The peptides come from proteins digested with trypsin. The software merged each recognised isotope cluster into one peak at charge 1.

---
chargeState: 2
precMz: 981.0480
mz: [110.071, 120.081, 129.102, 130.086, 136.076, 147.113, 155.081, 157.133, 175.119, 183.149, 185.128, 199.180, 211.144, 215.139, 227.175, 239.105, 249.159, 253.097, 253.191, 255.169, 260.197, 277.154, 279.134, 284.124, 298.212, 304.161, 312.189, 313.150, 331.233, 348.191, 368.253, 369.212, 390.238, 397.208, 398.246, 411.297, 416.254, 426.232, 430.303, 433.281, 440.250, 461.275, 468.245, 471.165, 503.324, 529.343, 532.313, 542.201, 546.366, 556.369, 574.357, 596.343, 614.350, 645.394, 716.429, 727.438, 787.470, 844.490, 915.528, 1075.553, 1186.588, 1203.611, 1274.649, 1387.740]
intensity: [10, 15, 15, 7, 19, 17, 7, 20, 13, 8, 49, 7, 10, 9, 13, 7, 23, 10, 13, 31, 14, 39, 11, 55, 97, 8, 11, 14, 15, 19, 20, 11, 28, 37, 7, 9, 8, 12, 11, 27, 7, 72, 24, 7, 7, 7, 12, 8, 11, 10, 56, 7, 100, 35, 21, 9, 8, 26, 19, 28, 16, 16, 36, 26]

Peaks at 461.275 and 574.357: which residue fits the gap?
Observed difference: 113.082. Matching residue: leucine or isoleucine (L/I). Residue mass: 113.084.

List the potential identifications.
AILYIIAQC[Carbamidomethyl]AGAAAGSGLLK
Confidence in the match: confident, 99%

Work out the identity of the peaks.
ion	m/z
y1-18	129.102
y1-17	130.086
imm(Y)	136.076
y1	147.113
a2	157.133
b2	185.128
int(IL-28)	199.180
int(IL)	227.175
int(LY-28)	249.159
y2	260.197
int(LY)	277.154
b3	298.212
int(ILY)	390.238
y4	430.303
a4	433.281
b4	461.275
int(ILYI)	503.324
a5	546.366
b5	574.357
y7	645.394
y8	716.429
y9	787.470
y10	844.490
y11	915.528
y12	1075.553
y13-17	1186.588
y13	1203.611
y14	1274.649
b14	1387.740

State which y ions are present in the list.
y1, y2, y4, y7, y8, y9, y10, y11, y12, y13 and y14.